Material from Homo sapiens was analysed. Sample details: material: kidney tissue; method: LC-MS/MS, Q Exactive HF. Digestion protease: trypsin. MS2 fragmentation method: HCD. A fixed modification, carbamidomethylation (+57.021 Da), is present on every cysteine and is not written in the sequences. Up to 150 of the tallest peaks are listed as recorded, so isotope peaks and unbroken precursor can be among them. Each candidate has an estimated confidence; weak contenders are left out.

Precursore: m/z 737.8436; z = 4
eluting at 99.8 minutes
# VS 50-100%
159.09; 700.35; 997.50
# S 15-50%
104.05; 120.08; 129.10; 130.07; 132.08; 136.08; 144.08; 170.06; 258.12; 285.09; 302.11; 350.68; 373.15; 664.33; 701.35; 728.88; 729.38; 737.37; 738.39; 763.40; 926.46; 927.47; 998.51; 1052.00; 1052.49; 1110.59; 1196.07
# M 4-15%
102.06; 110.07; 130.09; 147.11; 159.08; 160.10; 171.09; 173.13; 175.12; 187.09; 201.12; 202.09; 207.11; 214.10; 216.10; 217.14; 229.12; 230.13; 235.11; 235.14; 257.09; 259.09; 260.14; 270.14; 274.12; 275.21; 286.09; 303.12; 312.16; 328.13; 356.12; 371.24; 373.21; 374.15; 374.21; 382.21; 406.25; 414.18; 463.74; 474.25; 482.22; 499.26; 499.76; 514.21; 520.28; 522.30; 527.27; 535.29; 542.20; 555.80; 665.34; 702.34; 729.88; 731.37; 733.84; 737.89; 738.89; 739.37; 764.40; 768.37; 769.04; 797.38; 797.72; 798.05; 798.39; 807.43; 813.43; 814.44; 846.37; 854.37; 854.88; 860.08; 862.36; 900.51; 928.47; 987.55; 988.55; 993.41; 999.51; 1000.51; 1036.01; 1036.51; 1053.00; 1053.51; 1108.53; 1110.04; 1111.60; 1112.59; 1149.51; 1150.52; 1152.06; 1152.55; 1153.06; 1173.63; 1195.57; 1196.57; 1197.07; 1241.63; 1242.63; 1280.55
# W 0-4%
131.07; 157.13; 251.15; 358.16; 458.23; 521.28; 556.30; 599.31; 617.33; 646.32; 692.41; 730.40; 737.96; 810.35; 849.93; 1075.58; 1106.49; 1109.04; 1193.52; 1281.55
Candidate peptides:
* WDAWSSLGDMTKEEAMIAYVEEMKK 99%
Calculated monoisotopic mass: 2947.3442 Da | Precursor error: +0.4 ppm | Backbone bonds with an ion: 17 of 24 | Observed mass: 2947.345 Da | Order taken from the database: W1-D2, G8-T11, K12-A15
Fragment ions: 102.06: imm. E, 104.05: imm. M, 129.10: y1-H2O, 130.09: y1-NH3, 136.08: imm. Y, 147.11: y1, 159.09: imm. W, 160.10: imm. W iso1, 173.13: int. SL-CO, 201.12: int. SL, 207.11: int. AY-CO, 229.12: int. VE, 230.13: int. AW-CO, 235.11: int. AY, 258.12: int. AW, 259.09: int. EE, 260.14: int. MK, 274.12: a2, 275.21: y2, 302.11: b2, 303.12: b2 iso1, 358.16: int. VEE, 373.15: b3, 374.15: b3 iso1, 382.21: y6²⁺, 406.25: y3, 458.23: int. KEEA, 463.74: y7²⁺, 499.26: y8²⁺, 499.76: y8²⁺ iso1, 535.29: y4, 555.80: y9²⁺, 556.30: y9²⁺ iso1, 646.32: y5-H2O, 664.33: y5, 665.34: y5 iso1, 763.40: y6, 764.40: y6 iso1, 768.37: y20³⁺, 797.38: y21³⁺, 797.72: y21³⁺ iso1, 798.05: y21³⁺ iso2, 798.39: y21³⁺ iso3, 810.35: b14-NH3²⁺, 849.93: y14²⁺, 854.37: b15²⁺, 854.88: b15²⁺ iso1, 926.46: y7, 927.47: y7 iso1, 928.47: y7 iso2, 997.50: y8, 998.51: y8 iso1, 999.51: y8 iso2, 1000.51: y8 iso3, 1052.00: y18²⁺, 1052.49: y18²⁺ iso1, 1053.00: y18²⁺ iso2, 1053.51: y18²⁺ iso3, 1108.53: y19²⁺, 1109.04: y19²⁺ iso1, 1110.59: y9, 1111.60: y9 iso1, 1112.59: y9 iso2, 1152.06: y20²⁺, 1152.55: y20²⁺ iso1, 1153.06: y20²⁺ iso2, 1195.57: y21²⁺, 1196.07: y21²⁺ iso1, 1196.57: y21²⁺ iso2, 1197.07: y21²⁺ iso3, 1241.63: y10, 1242.63: y10 iso1